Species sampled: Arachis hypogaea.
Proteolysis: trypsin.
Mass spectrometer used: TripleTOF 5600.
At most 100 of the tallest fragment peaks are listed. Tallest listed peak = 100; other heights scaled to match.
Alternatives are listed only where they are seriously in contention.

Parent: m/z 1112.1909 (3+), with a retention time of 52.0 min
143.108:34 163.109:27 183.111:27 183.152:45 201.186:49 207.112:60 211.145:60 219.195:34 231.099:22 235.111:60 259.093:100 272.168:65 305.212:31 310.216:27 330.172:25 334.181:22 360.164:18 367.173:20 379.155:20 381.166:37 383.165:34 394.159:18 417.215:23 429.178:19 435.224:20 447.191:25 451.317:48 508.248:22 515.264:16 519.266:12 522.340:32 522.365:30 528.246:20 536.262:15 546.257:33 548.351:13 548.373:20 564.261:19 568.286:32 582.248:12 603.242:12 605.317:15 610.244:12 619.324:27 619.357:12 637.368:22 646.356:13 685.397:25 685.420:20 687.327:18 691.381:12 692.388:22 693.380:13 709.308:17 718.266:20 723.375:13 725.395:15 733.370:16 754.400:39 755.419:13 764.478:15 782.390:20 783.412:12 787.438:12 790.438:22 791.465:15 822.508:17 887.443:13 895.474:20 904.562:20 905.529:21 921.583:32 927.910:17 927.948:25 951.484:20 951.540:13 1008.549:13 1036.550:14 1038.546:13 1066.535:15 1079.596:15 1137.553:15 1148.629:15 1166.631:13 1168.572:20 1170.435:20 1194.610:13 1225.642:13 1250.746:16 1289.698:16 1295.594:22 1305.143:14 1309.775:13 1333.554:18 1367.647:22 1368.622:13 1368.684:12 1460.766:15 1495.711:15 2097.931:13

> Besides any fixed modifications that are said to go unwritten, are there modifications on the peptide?
Yes, report an iTRAQ 8-plex tag on K25.

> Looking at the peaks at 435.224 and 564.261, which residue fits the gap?
The gap comes to 129.037. The residue that fits is glutamate (E), residue mass 129.043.

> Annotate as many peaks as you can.
451.317 y1 | 522.365 y2 | 685.420 y3 | 822.508 y4 | 951.540 y5 | 1367.647 y8 | 1495.711 y9 | 927.948 y12^2+ | 235.111 b2 | 334.181 b3 | 435.224 b4 | 564.261 b5 | 1036.550 b9 | 1295.594 y19-H2O^2+ | 417.215 b4-H2O | 546.257 b5-H2O | 709.308 b6-H2O | 207.112 a2 | 1008.549 a9 | 310.216 internal PIV | 330.172 internal VTE | 360.164 internal DPF | 603.242 internal PFDQD | 718.266 internal PFDQDD | 305.212 cleaved tag

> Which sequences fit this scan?
SFVTEYPIVSIEDPFDQDDWEHYAK(itraq8)
Confidence: secure

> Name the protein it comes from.
phosphopyruvate hydratase (Ahy_B06g082926, A0A444YP26), residues 289 to 313 (not unique: other genes encoding it, 1).

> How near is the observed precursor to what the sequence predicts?
With a calculated m/z of 1112.1960, the error comes to -4.6 ppm.

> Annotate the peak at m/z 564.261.
mz=564.261; ion=b5; description=the first 5 residues (SFVTE), charge 1+